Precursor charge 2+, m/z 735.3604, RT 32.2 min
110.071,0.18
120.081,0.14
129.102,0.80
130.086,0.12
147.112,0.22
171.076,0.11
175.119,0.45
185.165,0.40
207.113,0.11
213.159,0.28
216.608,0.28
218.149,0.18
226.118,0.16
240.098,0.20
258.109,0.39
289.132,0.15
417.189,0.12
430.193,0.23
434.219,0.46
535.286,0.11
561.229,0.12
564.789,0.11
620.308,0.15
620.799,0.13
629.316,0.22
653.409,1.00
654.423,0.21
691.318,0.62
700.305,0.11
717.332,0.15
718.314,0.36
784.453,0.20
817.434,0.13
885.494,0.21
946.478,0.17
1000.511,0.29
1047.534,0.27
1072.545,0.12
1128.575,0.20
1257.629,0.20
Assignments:
120.081,imm(F)
129.102,y1-H2O
130.086,y1-NH3
147.112,y1
171.076,b2-H2O
218.149,y2
258.109,b3-H2O
817.434,y7
946.478,y8
1047.534,y9
Peptide call: STSFTENDLKEAK
Estimated confidence: 0.90
Lower-ranked matches: nothing close
Modifications: none
Calculated monoisotopic mass: 1468.7046 Da
Cleavages seen: 5 of 12
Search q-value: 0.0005

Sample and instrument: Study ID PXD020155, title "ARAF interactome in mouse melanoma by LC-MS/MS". Organism: Mus musculus. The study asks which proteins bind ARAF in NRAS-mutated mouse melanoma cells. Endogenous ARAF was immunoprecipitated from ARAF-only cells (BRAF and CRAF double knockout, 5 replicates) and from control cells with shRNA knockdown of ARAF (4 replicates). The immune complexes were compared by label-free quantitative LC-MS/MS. Experimental condition: strain: NRAS-mutated mouse melanoma cells; material: cultured melanoma cells; medium: HAM F-12 with 10% fetal bovine serum; extract: anti-ARAF immunoprecipitation, on-bead tryptic digest. Peptides were produced with trypsin as the protease. Data were collected with HCD fragmentation on Q Exactive HF-X.